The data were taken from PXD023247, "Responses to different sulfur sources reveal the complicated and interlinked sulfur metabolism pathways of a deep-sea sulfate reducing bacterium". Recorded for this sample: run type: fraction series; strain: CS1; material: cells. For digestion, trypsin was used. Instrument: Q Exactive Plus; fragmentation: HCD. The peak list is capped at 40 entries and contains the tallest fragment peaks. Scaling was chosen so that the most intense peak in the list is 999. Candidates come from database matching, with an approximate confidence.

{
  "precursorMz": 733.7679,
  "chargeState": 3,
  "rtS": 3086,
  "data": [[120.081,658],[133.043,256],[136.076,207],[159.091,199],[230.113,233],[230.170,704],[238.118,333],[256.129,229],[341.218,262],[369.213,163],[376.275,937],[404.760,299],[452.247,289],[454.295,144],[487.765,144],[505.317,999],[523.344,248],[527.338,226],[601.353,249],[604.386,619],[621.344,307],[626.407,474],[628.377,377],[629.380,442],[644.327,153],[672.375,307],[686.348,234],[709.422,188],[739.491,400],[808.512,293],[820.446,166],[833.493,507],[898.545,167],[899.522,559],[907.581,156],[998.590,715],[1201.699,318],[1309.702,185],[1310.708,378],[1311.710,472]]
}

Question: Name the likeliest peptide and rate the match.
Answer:
- [TMT6plex]-PSIVIC[Carbamidomethyl]VPTGITQVEK[TMT6plex] | 0.99

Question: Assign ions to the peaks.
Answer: 133.04 = imm. C(cam) | 230.11 = internal TQ | 230.17 = intact tag | 238.12 = internal PTG-H2O | 256.13 = internal PTG | 369.21 = internal PTGI | 376.28 = y1 | 505.32 = y2 | 527.34 = b3 | 601.35 = y9++ | 604.39 = y3 | 626.41 = b4 | 739.49 = b5 | 833.49 = y5 | 899.52 = b6 | 998.59 = b7 | 1201.70 = y9

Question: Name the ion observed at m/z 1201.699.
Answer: Peak at m/z 1201.699, assigned y9: the last 9 residues (PTGITQVEK), charge 1+.

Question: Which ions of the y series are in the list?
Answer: y1, y2, y3, y5 and y9.

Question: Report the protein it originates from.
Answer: Cell shape-determining protein MreB (mreB, A0A6P1ZIH9), residues 104 to 119.